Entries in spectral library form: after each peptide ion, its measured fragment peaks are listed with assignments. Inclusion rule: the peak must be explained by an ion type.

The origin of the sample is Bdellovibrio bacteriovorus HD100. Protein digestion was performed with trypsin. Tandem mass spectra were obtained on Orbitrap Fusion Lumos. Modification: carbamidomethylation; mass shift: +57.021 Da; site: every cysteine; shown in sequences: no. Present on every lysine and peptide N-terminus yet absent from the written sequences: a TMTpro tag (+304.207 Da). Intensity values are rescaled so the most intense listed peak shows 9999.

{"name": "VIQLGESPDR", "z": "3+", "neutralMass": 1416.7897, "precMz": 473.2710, "masses": [404.282,517.366,660.294,305.213,645.424,175.119,773.379,387.197,370.172], "heights": [9999,7304,5899,5170,4226,3604,3440,1715,1599], "annotation": ["b_1","b_2","y_6","tag ion","b_3","y_1","y_7","y_3","y_3-NH3"]}
Estimated confidence: 0.99

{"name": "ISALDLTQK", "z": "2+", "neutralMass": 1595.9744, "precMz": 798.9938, "masses": [804.478,451.319,418.297,793.508,1179.686,305.214,680.424,917.565,579.379,390.302,576.366,689.450,505.330,908.534,1021.617,1146.670,790.484,1092.658,789.991,558.355], "heights": [9999,8676,7990,6469,4283,4073,3980,3867,3795,3367,3153,3020,2769,2500,1610,1561,1377,1361,1251,1041], "annotation": ["b_5","y_1","b_1","y_4","y_8","tag ion","y_3","b_6","y_2","a_1","b_3","b_4","b_2","y_5","y_6","b_8","precursor-NH3++","y_7","precursor-H2O++","b_3-H2O"]}
Estimated confidence: 0.99